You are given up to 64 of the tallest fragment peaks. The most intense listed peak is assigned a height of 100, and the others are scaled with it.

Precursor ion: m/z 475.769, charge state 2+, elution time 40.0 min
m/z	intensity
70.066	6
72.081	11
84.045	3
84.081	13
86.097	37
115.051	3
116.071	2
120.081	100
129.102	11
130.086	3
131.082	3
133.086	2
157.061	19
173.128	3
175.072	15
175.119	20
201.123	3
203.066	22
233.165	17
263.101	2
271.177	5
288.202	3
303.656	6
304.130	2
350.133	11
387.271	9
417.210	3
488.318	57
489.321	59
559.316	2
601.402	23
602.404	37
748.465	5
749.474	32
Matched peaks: 175.119 is y1, 288.202 is y2, 387.271 is y3, 488.318 is y4, 601.402 is y5, 748.465 is y6, 203.066 is b2, 350.133 is b3, 271.177 is y2-17, 175.072 is a2, 173.128 is TV-28 internal, 201.123 is TV internal, 263.101 is DF internal, 72.081 is Imm-V, 86.097 is Imm-L/I, 120.081 is Imm-F
Peptide: SDFITVLR
Reliability: 99%
Modified residues: none; Molecular formula: C43H71N11O13; Bonds covered: 6 of 7; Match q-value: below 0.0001; Measured neutral mass: 949.523 Da

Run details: Sample organism: Burkholderia sp. H5.7(2011). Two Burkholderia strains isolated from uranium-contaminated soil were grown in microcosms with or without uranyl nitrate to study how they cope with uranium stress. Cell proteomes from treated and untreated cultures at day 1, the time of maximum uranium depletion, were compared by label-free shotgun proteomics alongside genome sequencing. The sample: strain: SRS-46; genome: SAMN08567954; material: cells; treatment: untreated (no uranium); dose: 0 µM uranium; time: 1 day; medium: 4 M medium with 0.04% yeast extract. Protein digestion was performed with trypsin. The instrument was Q Exactive.